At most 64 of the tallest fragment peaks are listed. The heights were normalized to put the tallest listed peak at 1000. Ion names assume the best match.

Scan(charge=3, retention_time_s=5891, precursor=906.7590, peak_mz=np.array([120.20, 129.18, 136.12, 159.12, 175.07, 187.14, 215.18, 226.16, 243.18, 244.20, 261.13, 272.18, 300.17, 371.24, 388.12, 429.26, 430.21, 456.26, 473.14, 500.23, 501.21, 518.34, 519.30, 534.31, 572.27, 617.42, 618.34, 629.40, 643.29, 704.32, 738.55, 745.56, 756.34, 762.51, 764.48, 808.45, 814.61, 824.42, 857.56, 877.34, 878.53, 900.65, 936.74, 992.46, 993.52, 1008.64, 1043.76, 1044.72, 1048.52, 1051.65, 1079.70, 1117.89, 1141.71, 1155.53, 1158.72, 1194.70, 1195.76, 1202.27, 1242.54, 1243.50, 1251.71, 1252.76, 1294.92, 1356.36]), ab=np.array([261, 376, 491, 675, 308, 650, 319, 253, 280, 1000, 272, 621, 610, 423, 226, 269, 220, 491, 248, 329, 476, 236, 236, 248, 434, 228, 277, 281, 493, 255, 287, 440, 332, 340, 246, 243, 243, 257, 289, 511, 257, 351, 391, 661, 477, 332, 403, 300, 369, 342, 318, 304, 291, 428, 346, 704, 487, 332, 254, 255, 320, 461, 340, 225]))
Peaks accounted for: 244.20 -> y2 | 456.26 -> y4 | 877.34 -> y7 | 992.46 -> y8 | 1155.53 -> y9 | 1242.54 -> y10 | 1051.65 -> y19++ | 187.14 -> b2 | 300.17 -> b3 | 518.34 -> b5 | 617.42 -> b6 | 1158.72 -> b12 | 129.18 -> y1-H2O | 226.16 -> y2-H2O | 429.26 -> b4-H2O | 159.12 -> a2 | 272.18 -> a3 | 120.20 -> immonium F | 136.12 -> immonium Y | 878.53 -> y7 13C | 993.52 -> y8 13C
Possible sequences:
  SVLFAVGSALVNCTNSYDYEEPDPK, 0.99
Modifications: none | Precursor error: +0.8 ppm | Intensity explained: 40% | Backbone bonds with an ion: 11 of 24 | Source protein: Protein unc-45 homolog A (Unc45a, Q99KD5) | Residues: 584-608 | Species: Mus musculus | Precursor neutral mass: 2717.255 Da | Residues the ladder does not order: S1-V2, F4-A5, G7-N12, C13-N15, Y19-E21, P22-D23, P24-K25

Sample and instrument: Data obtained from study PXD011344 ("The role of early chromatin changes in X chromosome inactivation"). Sample source (organism): Mus musculus. Protease for the digest: trypsin. The mass spectrometer used was Orbitrap Fusion, with HCD as the fragmentation method. Low-resolution MS/MS; allow 0.5 m/z on fragment masses.